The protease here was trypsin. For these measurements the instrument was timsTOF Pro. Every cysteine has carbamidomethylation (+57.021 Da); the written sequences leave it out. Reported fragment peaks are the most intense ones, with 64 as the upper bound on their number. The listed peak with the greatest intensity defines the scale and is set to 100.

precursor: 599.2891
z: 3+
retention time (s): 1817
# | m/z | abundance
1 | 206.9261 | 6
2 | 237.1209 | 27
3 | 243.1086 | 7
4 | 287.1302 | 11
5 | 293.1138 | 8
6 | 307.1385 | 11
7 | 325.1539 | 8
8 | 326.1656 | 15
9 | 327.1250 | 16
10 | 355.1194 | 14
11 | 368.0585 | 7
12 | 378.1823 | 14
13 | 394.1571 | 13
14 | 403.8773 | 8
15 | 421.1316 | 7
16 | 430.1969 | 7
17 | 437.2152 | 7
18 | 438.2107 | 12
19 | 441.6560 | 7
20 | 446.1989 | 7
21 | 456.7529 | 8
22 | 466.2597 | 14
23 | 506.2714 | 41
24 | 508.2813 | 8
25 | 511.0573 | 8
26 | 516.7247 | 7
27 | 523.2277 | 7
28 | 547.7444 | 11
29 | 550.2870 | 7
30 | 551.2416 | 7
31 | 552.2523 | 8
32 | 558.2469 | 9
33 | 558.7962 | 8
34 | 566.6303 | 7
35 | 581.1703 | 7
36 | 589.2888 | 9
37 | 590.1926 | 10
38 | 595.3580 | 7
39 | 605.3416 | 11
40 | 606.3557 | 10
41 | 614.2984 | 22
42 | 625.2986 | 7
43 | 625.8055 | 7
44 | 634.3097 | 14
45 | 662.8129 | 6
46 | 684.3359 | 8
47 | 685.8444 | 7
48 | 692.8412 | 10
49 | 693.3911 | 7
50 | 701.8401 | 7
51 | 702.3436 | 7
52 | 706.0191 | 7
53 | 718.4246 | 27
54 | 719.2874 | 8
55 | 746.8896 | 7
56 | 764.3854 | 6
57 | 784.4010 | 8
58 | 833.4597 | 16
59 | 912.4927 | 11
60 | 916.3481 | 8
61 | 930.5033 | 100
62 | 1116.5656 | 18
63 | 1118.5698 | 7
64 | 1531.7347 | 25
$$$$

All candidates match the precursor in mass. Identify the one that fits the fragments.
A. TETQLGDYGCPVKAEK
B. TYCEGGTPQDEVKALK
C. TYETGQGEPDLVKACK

C - TYETGQGEPDLVKACK. The counts of b and y ions that match are 0 for A, 1 for B and 12 for C.

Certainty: 99%
Ion assignments:
237.1209 → a2
243.1086 → internal GQG
293.1138 → internal YE
307.1385 → y2
378.1823 → y3
394.1571 → b3
456.7529 → y8-H2O++
506.2714 → y4
550.2870 → y10-NH3++
558.7962 → y10++
605.3416 → y5
614.2984 → y11-NH3++
692.8412 → y13-H2O++
701.8401 → y13++
702.3436 → y13++ 13C
718.4246 → y6
719.2874 → b7-H2O
833.4597 → y7
912.4927 → y8-H2O
930.5033 → y8
1116.5656 → y10
1531.7347 → y14